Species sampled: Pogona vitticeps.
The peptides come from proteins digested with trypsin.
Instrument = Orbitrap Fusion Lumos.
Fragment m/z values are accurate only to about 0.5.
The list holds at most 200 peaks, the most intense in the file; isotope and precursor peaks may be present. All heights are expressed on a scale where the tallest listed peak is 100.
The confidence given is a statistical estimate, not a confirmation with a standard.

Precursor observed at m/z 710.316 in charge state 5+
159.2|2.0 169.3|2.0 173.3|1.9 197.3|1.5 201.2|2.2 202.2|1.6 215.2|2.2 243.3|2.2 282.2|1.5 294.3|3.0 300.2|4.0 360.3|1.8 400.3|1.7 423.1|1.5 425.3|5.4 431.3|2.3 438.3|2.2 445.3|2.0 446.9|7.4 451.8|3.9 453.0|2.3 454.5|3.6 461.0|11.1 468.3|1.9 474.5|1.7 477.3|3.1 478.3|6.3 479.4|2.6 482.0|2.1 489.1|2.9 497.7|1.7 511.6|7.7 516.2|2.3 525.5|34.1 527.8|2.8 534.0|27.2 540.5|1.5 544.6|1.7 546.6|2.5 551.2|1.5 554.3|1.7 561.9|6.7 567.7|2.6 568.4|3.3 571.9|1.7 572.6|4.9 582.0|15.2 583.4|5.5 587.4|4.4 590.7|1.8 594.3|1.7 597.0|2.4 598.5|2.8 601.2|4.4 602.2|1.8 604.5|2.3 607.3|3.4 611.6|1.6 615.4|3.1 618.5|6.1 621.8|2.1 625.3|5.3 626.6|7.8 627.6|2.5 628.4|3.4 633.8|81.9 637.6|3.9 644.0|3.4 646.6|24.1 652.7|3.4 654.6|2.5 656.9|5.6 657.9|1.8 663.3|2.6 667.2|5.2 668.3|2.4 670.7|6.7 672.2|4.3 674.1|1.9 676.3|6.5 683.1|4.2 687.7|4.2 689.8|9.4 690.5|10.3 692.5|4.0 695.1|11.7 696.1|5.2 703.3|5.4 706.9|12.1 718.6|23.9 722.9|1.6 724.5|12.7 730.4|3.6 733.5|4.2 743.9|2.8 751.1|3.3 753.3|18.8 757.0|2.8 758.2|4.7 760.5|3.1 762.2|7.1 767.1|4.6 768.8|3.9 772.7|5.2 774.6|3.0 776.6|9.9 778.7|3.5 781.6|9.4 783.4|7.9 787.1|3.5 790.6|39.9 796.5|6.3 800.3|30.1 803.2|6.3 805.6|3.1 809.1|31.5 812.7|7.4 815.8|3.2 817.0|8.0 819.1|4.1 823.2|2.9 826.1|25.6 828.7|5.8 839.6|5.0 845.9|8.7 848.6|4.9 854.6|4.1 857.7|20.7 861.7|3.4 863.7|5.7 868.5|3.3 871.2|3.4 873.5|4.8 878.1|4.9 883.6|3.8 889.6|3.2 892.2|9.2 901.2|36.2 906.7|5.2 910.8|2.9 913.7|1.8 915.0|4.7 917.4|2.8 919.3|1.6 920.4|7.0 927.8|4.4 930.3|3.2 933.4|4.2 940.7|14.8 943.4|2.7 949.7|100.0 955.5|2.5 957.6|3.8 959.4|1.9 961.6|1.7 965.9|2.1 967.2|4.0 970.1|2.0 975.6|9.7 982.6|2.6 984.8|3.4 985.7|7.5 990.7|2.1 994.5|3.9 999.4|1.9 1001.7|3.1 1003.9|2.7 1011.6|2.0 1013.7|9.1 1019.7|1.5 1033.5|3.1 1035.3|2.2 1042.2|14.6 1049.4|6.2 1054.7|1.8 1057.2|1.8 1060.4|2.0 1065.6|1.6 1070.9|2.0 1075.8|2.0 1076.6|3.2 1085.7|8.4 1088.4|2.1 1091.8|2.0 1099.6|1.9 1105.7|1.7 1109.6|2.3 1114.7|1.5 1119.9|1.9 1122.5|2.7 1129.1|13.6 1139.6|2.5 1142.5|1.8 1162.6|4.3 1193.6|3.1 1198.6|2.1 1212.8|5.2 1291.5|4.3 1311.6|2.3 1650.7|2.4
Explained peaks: 201.2 -> b2, 431.3 -> y3, 461.0 -> b9^2, 525.5 -> b10^2, 582.0 -> b11^2, 587.4 -> y4, 625.3 -> b6, 646.6 -> b12^2, 689.8 -> b13^2 or y10^2, 695.1 -> y18^3, 706.9 -> parent-18^5, 753.3 -> y20^3, 781.6 -> b16-18^2, 790.6 -> b16^2, 800.3 -> y12^2, 826.1 -> b17^2, 857.7 -> y13^2, 901.2 -> y14^2, 920.4 -> b9, 949.7 -> b27^3 or y15^2, 975.6 -> y7 or b20^2, 1013.7 -> y17^2 or y27^3, 1042.2 -> y18^2, 1049.4 -> b10, 1085.7 -> y19^2 or b22^2, 1122.5 -> y8, 1129.1 -> y20^2, 1162.6 -> b11, 1291.5 -> b12, 1650.7 -> b17
Call: AEDHGDASHELESSGGAPSDYGQKFLC[Carbamidomethyl]DRQQR 99%
Modified residues: carbamidomethylation on C27 | Monoisotopic mass: 3546.5455 Da | Bond coverage: 15 of 31 | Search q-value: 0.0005 | From protein: Microtubule-associated protein 1A isoform X1 (MAP1A, A0ABM5EWX5) | Species: Pogona vitticeps